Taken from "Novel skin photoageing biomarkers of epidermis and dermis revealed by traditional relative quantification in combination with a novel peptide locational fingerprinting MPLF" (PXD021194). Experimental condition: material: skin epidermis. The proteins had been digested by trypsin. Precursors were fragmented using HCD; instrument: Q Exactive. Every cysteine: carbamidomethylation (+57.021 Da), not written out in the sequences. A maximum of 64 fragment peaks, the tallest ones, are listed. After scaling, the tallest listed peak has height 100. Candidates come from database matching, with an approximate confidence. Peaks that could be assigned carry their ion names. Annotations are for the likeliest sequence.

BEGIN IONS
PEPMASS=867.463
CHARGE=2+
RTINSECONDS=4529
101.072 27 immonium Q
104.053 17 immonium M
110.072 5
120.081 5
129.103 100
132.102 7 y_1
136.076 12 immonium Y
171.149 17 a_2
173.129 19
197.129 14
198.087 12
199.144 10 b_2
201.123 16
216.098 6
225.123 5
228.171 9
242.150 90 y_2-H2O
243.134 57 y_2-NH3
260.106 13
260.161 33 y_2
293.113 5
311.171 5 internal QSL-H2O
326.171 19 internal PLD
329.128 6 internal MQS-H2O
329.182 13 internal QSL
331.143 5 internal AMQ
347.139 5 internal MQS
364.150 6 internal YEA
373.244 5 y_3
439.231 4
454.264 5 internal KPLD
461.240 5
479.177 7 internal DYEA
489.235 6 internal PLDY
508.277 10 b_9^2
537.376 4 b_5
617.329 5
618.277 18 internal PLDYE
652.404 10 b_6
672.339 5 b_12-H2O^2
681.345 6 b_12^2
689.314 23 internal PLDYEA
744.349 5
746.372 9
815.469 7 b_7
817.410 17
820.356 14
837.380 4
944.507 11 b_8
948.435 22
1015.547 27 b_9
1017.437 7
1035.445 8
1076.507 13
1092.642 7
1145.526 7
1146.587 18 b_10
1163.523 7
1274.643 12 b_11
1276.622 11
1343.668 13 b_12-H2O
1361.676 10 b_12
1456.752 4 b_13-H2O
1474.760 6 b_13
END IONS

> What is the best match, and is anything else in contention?
VVKPLDYEAMQSLQL [99%]

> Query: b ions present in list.
b2, b5, b6, b7, b8, b9, b10, b11, b12 and b13.

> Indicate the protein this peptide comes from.
Desmoglein-1 (DSG1, Q02413), residues 333 to 347.